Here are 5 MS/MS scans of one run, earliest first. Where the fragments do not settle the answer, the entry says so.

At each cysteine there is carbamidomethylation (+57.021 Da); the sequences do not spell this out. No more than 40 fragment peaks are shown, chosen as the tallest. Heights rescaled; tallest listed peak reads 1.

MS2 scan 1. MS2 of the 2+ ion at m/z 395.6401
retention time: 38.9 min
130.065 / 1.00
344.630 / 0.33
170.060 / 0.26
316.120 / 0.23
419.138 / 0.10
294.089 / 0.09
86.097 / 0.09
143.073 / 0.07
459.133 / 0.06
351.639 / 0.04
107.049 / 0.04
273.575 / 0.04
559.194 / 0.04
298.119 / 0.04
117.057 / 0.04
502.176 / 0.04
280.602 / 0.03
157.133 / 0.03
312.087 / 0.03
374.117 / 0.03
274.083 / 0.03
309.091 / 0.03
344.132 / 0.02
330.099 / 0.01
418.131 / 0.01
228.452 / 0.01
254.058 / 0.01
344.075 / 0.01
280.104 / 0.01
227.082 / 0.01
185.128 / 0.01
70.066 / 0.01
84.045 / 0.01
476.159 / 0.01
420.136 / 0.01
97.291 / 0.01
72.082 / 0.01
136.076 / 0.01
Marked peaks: no ion series assigned
Candidates, best first: unidentified
Measured neutral mass: 789.266 Da

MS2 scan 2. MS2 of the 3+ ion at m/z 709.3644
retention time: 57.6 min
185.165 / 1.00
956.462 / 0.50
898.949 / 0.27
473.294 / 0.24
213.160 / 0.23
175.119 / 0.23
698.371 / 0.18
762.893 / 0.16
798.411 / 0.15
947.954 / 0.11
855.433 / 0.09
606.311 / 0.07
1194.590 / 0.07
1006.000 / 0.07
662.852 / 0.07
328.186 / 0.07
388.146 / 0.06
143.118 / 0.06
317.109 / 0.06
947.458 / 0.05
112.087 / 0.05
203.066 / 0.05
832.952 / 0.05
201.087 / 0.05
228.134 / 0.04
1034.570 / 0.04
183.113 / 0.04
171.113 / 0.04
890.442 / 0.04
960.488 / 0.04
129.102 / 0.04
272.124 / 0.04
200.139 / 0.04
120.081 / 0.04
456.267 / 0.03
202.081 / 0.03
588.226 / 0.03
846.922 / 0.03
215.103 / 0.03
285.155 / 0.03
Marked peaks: no ion series assigned
Candidates, best first: unidentified
Measured neutral mass: 2125.071 Da

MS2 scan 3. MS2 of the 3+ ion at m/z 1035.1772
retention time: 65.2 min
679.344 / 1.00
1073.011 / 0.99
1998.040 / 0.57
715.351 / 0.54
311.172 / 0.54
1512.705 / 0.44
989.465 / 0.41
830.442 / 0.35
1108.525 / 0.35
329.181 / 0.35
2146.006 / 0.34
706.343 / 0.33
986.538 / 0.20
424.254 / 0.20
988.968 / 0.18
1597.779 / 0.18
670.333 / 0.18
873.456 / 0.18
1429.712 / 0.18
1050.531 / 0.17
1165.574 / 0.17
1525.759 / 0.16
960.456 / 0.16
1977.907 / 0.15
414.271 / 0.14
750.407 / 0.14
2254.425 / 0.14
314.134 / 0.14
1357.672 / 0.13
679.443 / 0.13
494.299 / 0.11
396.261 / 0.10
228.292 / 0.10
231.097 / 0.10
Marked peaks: no ion series assigned
Candidates, best first: no confident match
Measured neutral mass: 3102.510 Da

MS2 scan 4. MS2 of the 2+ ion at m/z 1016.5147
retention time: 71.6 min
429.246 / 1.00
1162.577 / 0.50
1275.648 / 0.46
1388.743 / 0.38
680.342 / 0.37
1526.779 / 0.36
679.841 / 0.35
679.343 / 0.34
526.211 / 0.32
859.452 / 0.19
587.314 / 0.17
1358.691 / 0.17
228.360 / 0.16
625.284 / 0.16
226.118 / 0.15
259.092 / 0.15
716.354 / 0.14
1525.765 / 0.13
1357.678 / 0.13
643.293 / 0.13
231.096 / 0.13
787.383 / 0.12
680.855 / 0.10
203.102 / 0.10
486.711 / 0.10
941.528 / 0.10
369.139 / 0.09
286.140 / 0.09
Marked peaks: no ion series assigned
Candidates, best first: no confident match
Measured neutral mass: 2031.015 Da

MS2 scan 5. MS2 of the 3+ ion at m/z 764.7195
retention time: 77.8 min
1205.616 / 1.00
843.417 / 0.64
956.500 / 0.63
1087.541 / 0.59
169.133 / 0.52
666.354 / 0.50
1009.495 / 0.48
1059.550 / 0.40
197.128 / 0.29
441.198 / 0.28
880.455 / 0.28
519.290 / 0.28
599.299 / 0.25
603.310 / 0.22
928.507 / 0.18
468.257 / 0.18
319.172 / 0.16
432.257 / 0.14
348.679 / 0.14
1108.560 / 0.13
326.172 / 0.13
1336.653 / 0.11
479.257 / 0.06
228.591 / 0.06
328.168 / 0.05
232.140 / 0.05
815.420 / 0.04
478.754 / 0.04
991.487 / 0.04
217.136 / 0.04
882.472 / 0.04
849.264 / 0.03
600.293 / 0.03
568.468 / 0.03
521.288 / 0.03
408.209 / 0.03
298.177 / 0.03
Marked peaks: no ion series assigned
Candidates, best first: unidentified
Measured neutral mass: 2291.137 Da

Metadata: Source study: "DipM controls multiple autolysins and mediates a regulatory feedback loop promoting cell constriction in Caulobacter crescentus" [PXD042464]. Organism of origin: Caulobacter vibrioides. Formaldehyde-crosslinked cells grown in M2G with xylose were lysed (French press, Triton X-100), anti-FLAG magnetic bead pull-down, on-bead trypsin digestion, C18 cleanup, LC-MS/MS on Q Exactive Plus. Conditions of this sample: strain: NA1000 derivative; material: cells; extract: anti-FLAG co-immunoprecipitation after formaldehyde crosslinking. Digestion was done with trypsin. Note that the data were acquired on Q Exactive Plus with HCD fragmentation.